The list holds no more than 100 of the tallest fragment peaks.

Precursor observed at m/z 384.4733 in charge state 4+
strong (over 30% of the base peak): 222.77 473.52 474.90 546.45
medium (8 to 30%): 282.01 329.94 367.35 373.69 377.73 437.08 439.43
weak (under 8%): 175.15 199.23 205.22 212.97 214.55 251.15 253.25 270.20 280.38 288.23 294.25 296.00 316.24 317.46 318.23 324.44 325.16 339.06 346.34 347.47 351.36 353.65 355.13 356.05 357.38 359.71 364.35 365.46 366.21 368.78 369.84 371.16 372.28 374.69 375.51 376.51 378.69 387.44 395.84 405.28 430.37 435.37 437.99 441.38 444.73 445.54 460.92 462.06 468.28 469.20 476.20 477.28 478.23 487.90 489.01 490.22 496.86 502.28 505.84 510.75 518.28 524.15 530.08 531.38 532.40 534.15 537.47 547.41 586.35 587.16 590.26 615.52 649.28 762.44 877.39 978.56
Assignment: IIHLLGDDVDIRR (high)
PTMs: none | Formula: C67H115N21O20 | Mass error: +0.9 ppm | Bond coverage: 10 of 12 | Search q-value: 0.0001 | Neutral mass: 1533.864 Da
Assignments: 222.77 y3^2+, 474.90 y12^3+, 473.52 y8^2+, 546.45 b10^2+, 329.94 y5^2+, 437.08 y11^3+, 439.43 b8^2+, 477.28 b4, 530.08 y9^2+, 364.35 b3, 175.15 y1, 444.73 y7^2+, 586.35 y10^2+, 489.01 b9^2+, 877.39 b8, 478.23 b4 isotope, 365.46 b3 isotope

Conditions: The study covers Bathymodiolus thermophilus and Bathymodiolus azoricus. Conditions of this sample: material: gill tissue. The proteins had been digested by trypsin. Fragment m/z values are accurate only to about 0.5.